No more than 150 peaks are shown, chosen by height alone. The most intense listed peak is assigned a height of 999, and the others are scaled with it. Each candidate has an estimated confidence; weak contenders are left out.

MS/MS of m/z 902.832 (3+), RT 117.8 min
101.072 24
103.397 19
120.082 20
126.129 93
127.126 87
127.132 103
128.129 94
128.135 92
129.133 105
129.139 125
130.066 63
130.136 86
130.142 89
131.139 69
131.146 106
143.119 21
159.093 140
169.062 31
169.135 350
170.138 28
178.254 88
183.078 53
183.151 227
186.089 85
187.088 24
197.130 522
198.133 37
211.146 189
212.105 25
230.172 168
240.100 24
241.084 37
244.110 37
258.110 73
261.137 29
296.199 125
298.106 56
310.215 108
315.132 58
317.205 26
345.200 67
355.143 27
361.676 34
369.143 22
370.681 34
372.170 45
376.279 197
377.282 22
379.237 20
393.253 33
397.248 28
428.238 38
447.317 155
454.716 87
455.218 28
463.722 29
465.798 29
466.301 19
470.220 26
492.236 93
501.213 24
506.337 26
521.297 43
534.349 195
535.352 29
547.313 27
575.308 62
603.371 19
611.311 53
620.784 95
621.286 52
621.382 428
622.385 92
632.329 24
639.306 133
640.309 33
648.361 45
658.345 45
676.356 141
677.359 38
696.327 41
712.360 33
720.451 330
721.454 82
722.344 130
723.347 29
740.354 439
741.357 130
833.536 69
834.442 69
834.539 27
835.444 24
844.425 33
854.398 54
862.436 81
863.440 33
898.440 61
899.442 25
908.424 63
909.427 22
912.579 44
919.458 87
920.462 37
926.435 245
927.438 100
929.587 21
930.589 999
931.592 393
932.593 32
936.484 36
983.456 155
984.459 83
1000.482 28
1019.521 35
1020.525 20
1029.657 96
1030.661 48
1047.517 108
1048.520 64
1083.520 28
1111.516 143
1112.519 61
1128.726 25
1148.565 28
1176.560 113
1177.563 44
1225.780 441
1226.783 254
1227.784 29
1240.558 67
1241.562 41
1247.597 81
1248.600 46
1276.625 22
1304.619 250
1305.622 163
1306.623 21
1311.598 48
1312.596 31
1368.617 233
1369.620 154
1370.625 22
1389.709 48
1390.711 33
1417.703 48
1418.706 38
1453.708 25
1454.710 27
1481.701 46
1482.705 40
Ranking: {"(tmt)-DM(ox)FTWGQEAGIPVVPIVSSAK(tmt)": 0.99}
Modifications: a TMT 6/10/11-plex tag on the N-terminus, oxidation on M2 and a TMT 6/10/11-plex tag on K21 | Share of listed intensity explained: 88% | Backbone bonds with an ion: 20 of 20 | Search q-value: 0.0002 | Source protein: Probable nitronate monooxygenase (Dhaf_3815, B8FRS1) | Organism: Desulfitobacterium hafniense
Annotated peaks: 101.07 is imm(Q); 120.08 is imm(F); 126.13 is tag reporter; 127.13 is tag reporter; 127.13 is tag reporter; 128.13 is tag reporter; 128.14 is tag reporter; 129.13 is tag reporter; 129.14 is tag reporter; 130.14 is tag reporter; 130.14 is tag reporter; 131.14 is tag reporter; 131.15 is tag reporter; 159.09 is imm(W); 169.14 is int PV-CO; 170.14 is int PV-CO M+1; 183.15 is int IP-CO; 186.09 is int GQ; 197.13 is int PV; 198.13 is int PV M+1; 211.15 is int IP; 230.17 is tag ion; 240.10 is int QE-H2O; 244.11 is int WG; 258.11 is int QE; 296.20 is int PVV; 310.22 is int IPV; 315.13 is int GQE; 317.21 is a1; 345.20 is b1; 372.17 is int WGQ; 376.28 is y1; 377.28 is y1 M+1; 393.25 is int PVVP; 397.25 is int PIVS; 428.24 is b2-CH4SO; 447.32 is y2; 465.80 is y7++; 466.30 is y7++ M+1; 492.24 is b2; 501.21 is int WGQE; 506.34 is int PVVPI; 534.35 is y3; 535.35 is y3 M+1; 575.31 is b3-CH4SO; 603.37 is y4-H2O; 611.31 is a3; 621.38 is y4; 622.39 is y4 M+1; 639.31 is b3; 640.31 is b3 M+1; 676.36 is b4-CH4SO; 677.36 is b4-CH4SO M+1; 712.36 is a4; 720.45 is y5; 721.45 is y5 M+1; 722.34 is b4-H2O; 723.35 is b4-H2O M+1; 740.35 is b4; 741.36 is b4 M+1; 833.54 is y6; 834.54 is y6 M+1; 862.44 is b5-CH4SO; 863.44 is b5-CH4SO M+1; 898.44 is a5; 899.44 is a5 M+1; 908.42 is b5-H2O; 909.43 is b5-H2O M+1; 912.58 is y7-H2O; 919.46 is b6-CH4SO; 920.46 is b6-CH4SO M+1; 926.44 is b5; 927.44 is b5 M+1; 930.59 is y7; 931.59 is y7 M+1; 932.59 is y7 M+2; 983.46 is b6; 984.46 is b6 M+1; 1029.66 is y8; 1030.66 is y8 M+1; 1047.52 is b7-CH4SO; 1048.52 is b7-CH4SO M+1; 1083.52 is a7; 1111.52 is b7; 1112.52 is b7 M+1; 1128.73 is y9; 1176.56 is b8-CH4SO; 1177.56 is b8-CH4SO M+1; 1225.78 is y10; 1226.78 is y10 M+1; 1227.78 is y10 M+2; 1240.56 is b8; 1241.56 is b8 M+1; 1247.60 is b9-CH4SO; 1248.60 is b9-CH4SO M+1; 1304.62 is b10-CH4SO; 1305.62 is b10-CH4SO M+1; 1306.62 is b10-CH4SO M+2; 1311.60 is b9; 1312.60 is b9 M+1; 1368.62 is b10; 1369.62 is b10 M+1; 1370.63 is b10 M+2; 1417.70 is b11-CH4SO; 1418.71 is b11-CH4SO M+1; 1453.71 is a11; 1454.71 is a11 M+1; 1481.70 is b11; 1482.71 is b11 M+1

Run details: Source species: Desulfitobacterium hafniense DCB-2. Proteolysis was carried out with trypsin. MS instrument: Orbitrap Fusion Lumos | fragmentation: HCD.